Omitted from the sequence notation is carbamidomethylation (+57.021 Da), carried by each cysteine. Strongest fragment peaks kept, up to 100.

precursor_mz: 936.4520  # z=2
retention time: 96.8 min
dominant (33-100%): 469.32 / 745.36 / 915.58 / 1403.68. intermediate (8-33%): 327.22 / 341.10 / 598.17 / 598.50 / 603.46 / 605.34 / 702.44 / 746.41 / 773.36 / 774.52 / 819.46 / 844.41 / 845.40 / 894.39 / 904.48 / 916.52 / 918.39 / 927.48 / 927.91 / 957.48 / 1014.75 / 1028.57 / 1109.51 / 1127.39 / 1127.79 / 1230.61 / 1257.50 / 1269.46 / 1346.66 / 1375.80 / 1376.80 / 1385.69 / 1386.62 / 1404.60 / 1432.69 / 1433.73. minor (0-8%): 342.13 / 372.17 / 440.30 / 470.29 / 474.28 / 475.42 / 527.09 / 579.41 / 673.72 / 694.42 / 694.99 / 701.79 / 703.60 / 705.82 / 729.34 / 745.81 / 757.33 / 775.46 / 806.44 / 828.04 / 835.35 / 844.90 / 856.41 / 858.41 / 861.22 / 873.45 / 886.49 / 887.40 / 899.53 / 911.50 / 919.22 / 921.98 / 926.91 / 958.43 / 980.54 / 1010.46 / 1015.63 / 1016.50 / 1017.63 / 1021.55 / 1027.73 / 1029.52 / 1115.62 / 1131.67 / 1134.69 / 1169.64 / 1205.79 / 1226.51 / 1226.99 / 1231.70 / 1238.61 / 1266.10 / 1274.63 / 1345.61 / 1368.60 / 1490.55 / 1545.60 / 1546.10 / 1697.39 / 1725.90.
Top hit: YYLSDDTVAVFEPPQK
P(correct): 0.99
Also possible: n/a
Modifications: none
Theoretical neutral mass: 1870.8989 Da
Intensity explained: 56%
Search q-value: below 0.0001
Protein match: EF-hand domain-containing protein 1 (AB1Y20_007669, A0AB34IVV9)
Taxon: Prymnesium parvum
Measured neutral mass: 1870.889 Da
Peak identities: 469.32 is y4, 745.36 is y6, 915.58 is y8, 1403.68 is b12, 1404.60 is b12 13C, 844.41 is y7, 916.52 is y8 13C, 773.36 is y14^2, 598.50 is y5, 1432.69 is y13, 1385.69 is b12-H2O, 1386.62 is b12-H2O 13C, 1028.57 is b9, 1109.51 is b10-H2O, 957.48 is b8, 1433.73 is y13 13C, 927.48 is p-H2O^2, 1014.75 is y9, 1230.61 is y11, 327.22 is b2, 1274.63 is b11, 1725.90 is b15, 1015.63 is y9 13C, 757.33 is b6, 729.34 is a6, 440.30 is b3, 1345.61 is y12, 1029.52 is b9 13C, 1231.70 is y11 13C, 958.43 is b8 13C, 372.17 is y3, 1010.46 is b9-H2O, 1115.62 is y10, 470.29 is y4 13C, 858.41 is b7

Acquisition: Taxonomy: Prymnesium parvum. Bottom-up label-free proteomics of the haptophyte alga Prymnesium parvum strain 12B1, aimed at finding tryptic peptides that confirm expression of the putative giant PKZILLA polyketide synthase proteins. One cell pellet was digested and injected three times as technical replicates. Recorded for this sample: strain: 12B1; material: lyophilized cell pellet; extract: tryptic peptides (urea/SDS lysate). Protease for the digest: trypsin. These are CID spectra acquired on Orbitrap Fusion. Fragments were measured at unit resolution, so match them within 0.5 m/z.